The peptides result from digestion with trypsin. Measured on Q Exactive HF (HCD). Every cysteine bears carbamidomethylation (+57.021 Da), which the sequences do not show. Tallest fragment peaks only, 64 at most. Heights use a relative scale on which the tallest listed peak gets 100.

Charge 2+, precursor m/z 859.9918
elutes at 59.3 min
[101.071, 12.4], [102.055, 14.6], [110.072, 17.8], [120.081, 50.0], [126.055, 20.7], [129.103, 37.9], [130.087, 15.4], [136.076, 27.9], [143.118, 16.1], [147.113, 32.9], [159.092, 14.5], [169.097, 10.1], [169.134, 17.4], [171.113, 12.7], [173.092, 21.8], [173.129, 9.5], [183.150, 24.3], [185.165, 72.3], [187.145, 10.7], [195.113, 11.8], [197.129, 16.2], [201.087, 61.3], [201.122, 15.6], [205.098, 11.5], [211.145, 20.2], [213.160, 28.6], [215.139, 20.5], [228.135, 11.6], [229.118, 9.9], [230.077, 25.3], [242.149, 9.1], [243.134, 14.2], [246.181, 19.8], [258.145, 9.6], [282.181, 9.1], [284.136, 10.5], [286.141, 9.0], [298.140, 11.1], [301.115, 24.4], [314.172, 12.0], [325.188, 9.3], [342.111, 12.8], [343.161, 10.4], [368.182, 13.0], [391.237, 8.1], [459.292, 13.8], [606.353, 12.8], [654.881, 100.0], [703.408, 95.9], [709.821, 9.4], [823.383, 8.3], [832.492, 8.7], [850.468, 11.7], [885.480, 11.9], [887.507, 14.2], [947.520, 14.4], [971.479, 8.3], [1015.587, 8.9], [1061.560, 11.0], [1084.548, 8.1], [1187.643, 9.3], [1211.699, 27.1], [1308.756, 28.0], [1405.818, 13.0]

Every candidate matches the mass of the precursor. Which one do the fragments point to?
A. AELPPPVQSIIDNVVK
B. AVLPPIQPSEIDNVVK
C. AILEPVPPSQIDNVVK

AELPPPVQSIIDNVVK, choice A. The counts of b and y ions that match are 12 for A, 4 for B and 3 for C.

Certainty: 99%
Fragment annotation:
y1: 147.113
y2: 246.181
y4: 459.292
y9: 1015.587
y11: 1211.699
y11 2+: 606.353
y12: 1308.756
y12 2+: 654.881
y13: 1405.818
y13 2+: 703.408
b2: 201.087
b3: 314.172
y1-H2O: 129.103
y1-NH3: 130.087
a2: 173.092
internal-PVQ: 325.188
internal-IDN: 343.161
internal-PPPV: 391.237
Q immonium: 101.071
E immonium: 102.055